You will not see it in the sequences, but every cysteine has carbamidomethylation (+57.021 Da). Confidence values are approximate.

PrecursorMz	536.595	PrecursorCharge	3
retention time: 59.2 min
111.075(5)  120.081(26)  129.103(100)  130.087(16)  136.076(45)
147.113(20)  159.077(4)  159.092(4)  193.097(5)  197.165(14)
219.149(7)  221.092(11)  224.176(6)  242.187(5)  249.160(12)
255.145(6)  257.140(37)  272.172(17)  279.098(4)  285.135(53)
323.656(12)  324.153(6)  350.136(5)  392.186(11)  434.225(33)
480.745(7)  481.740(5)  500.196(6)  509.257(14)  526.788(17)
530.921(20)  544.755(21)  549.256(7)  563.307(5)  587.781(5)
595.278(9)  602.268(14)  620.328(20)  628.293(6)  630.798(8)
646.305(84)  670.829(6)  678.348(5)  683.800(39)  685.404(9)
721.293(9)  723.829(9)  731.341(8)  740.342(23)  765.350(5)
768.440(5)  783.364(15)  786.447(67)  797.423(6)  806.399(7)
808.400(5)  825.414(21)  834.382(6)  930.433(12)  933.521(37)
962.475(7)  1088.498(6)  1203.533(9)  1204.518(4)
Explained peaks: y1-18 at 129.103, y6 at 646.305, FH internal at 285.135, Imm-Y at 136.076, y12^2 at 683.800, FH-28 internal at 257.140, y4 at 434.225, Imm-F at 120.081, y13^2 at 740.342, b7 at 825.414, y10^2 at 544.755, y1 at 147.113, precursor-17^3 at 530.921, y1-17 at 130.087, y7 at 783.364, y11^2 at 602.268, y8 at 930.433, y6^2 at 323.656, y7^2 at 392.186, y11 at 1203.533, b13^2 at 731.341, y5 at 549.256, b8 at 962.475, y10 at 1088.498, y6-18 at 628.293, PDTGE internal at 500.196, a7 at 797.423, b2-18 at 224.176, b2 at 242.187, b10^2 at 587.781, b8^2 at 481.740, y7-18 at 765.350, b6 at 678.348, SA internal at 159.077, YD internal at 279.098
Proposed peptides:
1. KLYDSAFHPDTGEK - 0.99
Modified residues: none
Formula: C72H106N18O24
Calculated mass: 1606.7627 Da
Matched intensity: 68%
Cleavages seen: 10 of 13
Organism: Mus musculus
Observed mass: 1606.763 Da

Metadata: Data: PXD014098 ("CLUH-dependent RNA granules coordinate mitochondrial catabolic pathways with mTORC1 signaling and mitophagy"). The sample was taken from Mus musculus. Conditions of this sample: material: primary hepatocytes; genotype: liver-specific Cluh knockout. The digesting enzyme was trypsin. Instrument: Q Exactive, HCD.